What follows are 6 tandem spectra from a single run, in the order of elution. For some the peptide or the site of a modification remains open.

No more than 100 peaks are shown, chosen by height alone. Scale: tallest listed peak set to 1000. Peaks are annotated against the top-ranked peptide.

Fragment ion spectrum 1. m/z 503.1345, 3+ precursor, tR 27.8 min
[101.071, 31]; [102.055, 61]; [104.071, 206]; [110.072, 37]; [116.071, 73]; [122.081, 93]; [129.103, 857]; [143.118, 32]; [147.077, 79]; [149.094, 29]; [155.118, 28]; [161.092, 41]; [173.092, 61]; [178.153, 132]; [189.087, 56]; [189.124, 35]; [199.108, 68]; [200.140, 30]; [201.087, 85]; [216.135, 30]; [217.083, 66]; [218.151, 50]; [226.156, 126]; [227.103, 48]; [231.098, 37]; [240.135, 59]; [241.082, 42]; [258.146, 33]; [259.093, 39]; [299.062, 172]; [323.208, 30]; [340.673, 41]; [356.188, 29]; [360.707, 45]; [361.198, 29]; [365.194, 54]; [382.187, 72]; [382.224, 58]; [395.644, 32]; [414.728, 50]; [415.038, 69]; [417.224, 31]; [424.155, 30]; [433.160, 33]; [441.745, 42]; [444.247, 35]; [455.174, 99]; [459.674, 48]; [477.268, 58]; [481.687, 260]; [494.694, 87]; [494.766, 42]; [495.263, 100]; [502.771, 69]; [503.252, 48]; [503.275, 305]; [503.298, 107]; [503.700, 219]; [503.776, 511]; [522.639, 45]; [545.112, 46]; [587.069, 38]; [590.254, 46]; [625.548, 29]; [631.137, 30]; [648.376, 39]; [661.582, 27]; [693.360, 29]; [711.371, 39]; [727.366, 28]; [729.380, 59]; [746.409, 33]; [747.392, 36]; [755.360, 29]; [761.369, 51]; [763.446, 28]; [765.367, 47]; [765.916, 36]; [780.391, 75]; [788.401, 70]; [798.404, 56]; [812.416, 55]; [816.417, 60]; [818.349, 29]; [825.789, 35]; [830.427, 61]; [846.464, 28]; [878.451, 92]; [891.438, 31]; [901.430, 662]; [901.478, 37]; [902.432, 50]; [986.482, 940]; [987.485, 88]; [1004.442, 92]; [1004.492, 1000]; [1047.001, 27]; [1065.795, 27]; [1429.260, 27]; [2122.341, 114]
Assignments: -
Putative peptide: no peptide assigned

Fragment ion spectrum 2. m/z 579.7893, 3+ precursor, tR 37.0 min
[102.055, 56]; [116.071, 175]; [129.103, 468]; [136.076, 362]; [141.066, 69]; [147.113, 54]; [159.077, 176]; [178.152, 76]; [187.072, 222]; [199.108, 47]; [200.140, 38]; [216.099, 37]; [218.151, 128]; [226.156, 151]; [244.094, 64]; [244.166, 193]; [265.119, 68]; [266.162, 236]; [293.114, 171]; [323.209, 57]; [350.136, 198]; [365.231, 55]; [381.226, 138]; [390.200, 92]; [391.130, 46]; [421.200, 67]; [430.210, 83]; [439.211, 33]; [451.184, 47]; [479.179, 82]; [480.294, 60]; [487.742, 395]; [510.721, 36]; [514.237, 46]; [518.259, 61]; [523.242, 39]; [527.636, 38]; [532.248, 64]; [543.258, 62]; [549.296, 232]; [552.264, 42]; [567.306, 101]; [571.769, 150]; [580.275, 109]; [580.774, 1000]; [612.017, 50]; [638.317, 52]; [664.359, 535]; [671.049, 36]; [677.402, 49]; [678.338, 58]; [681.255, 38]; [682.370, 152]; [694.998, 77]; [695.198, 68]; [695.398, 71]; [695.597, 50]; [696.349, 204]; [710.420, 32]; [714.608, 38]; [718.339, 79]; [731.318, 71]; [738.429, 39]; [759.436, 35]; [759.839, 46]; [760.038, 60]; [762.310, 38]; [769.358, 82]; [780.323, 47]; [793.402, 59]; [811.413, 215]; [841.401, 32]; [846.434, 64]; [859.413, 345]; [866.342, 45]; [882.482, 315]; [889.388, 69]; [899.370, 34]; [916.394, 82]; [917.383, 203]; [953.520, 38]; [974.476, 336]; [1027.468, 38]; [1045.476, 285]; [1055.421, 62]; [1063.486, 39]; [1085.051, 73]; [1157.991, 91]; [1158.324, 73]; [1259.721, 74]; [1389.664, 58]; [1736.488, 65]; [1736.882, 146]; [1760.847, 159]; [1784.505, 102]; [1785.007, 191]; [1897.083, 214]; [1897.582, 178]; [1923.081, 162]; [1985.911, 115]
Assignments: -
Putative peptide: none found

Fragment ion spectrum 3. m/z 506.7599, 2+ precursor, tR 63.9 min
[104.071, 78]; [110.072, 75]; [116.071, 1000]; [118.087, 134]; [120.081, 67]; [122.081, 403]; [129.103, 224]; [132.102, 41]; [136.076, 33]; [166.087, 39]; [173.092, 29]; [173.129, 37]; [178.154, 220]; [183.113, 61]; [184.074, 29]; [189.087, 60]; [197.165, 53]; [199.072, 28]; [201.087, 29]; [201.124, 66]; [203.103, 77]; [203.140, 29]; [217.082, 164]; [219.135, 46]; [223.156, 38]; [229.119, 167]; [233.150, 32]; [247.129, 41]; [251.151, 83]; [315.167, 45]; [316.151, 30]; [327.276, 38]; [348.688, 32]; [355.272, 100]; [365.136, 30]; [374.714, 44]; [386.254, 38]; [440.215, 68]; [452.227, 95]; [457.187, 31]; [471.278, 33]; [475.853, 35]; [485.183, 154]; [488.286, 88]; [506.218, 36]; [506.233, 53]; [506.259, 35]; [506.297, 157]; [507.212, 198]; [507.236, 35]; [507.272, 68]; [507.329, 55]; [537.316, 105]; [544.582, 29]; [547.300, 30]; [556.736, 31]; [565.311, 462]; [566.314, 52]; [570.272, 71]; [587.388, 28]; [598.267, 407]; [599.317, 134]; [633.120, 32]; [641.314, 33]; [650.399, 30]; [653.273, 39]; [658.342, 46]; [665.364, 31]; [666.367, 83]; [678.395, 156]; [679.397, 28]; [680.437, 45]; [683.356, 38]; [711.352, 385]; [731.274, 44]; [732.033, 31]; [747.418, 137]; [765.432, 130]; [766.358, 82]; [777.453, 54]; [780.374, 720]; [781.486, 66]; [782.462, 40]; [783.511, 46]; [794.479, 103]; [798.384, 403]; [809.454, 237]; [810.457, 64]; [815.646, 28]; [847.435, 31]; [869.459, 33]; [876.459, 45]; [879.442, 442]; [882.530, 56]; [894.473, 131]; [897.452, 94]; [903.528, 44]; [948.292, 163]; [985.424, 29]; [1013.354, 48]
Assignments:
116.071  y1
780.374  b7-18
879.442  b8-18
598.267  b5
798.384  b7
711.352  b6
217.082  b2
485.183  b4
897.452  b8
251.151  internal HL
110.072  imm. H
570.272  a5
201.124  internal LS
183.113  internal LS-18
189.087  a2
223.156  internal HL-28
683.356  a6
173.129  internal LS-28
869.459  a8
457.187  a4
199.072  b2-18
Putative peptide: SEMHLLSVP
Confidence: fairly confident, 95%
Other contenders: none found
Calculated mass: 1011.5059 Da
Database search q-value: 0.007

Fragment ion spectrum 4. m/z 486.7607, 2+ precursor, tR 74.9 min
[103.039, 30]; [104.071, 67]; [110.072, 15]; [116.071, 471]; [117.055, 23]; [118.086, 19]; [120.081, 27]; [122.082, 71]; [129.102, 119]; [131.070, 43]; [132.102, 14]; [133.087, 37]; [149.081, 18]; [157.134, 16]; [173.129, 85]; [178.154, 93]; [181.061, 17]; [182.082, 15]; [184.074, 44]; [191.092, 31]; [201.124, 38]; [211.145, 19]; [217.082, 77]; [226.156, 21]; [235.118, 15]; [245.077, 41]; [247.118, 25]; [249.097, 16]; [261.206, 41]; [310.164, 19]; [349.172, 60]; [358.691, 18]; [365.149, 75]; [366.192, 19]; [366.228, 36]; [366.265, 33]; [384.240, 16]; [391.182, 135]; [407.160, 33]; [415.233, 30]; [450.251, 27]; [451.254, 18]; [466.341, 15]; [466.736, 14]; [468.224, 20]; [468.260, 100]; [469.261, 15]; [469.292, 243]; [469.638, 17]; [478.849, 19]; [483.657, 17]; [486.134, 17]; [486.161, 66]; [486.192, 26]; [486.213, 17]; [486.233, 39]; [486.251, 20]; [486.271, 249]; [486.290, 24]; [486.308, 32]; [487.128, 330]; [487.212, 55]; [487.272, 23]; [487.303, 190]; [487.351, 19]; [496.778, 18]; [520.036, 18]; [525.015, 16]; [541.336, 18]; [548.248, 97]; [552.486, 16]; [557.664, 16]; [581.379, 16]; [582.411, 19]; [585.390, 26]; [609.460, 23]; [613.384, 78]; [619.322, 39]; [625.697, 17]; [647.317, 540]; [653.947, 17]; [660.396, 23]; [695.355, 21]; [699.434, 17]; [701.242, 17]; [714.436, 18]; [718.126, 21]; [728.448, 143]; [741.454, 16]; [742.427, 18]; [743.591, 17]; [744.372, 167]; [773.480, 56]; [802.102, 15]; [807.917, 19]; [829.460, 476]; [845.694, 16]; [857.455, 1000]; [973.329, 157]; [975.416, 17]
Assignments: -
Putative peptide: not identified

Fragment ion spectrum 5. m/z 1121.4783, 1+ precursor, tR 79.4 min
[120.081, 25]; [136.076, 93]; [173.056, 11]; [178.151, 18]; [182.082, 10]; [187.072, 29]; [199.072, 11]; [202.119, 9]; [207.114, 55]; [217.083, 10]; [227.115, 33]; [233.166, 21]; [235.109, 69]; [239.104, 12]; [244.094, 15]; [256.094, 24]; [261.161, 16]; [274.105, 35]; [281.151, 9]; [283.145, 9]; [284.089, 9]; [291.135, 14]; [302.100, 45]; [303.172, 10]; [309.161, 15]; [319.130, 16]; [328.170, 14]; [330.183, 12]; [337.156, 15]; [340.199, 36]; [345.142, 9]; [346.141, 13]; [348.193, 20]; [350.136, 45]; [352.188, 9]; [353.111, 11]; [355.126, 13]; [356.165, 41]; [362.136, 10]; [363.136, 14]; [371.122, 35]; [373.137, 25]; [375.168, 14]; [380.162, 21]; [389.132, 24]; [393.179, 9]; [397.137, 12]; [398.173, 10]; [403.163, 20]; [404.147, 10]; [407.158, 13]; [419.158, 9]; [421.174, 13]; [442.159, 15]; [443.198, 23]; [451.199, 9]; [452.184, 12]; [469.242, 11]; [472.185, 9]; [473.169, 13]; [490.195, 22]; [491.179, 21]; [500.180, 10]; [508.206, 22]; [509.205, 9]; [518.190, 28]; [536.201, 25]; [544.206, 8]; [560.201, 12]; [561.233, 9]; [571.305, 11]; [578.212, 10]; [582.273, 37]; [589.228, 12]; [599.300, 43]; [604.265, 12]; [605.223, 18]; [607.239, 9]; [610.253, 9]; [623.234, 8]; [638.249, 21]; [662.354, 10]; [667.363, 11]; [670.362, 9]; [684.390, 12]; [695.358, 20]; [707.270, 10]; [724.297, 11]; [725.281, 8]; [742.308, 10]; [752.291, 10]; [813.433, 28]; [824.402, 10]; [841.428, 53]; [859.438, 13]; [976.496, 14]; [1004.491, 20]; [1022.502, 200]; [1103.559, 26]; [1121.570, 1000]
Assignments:
136.076  imm. Y
235.109  b2
207.114  a2
302.100  internal DGE
350.136  b3
274.105  internal GES
518.190  b5-18
536.201  b5
120.081  imm. F
373.137  internal ADGE
256.094  internal GES-18
389.132  internal DGES
508.206  a5
348.193  internal SFL
605.223  b6-18
244.094  internal ADG
407.158  b4
421.174  internal GESF
330.183  internal SFL-18
239.104  y2
752.291  b7-18
182.082  y1
352.188  y3
509.205  a5 isotope
284.089  internal DGE-18
623.234  b6
Putative peptide: YADGESFLGY
Confidence: confident, 98%
Other contenders: none found
Calculated mass: 1120.4713 Da
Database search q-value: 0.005

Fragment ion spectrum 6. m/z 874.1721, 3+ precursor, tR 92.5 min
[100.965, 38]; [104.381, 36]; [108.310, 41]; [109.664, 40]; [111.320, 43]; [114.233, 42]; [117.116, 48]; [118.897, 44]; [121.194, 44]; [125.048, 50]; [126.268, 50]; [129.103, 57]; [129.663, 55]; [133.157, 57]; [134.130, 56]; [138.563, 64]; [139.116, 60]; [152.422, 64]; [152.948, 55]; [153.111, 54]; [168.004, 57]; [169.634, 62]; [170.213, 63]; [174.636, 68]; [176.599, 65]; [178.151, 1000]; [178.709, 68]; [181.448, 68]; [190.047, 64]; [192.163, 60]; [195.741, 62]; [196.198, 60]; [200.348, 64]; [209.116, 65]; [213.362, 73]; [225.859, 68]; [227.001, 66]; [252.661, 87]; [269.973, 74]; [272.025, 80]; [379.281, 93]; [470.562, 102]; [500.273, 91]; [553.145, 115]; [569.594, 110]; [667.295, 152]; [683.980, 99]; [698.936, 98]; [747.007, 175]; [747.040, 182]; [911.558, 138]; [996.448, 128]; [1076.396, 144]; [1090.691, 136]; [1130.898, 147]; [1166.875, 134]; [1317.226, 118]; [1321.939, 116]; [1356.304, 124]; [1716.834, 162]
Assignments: -
Putative peptide: unassigned

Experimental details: Biological source: Homo sapiens. Sample details: strain: HCT116; material: colon cancer cells. There was no protease digestion in this experiment. Mass spectrometer used: Orbitrap Fusion Lumos.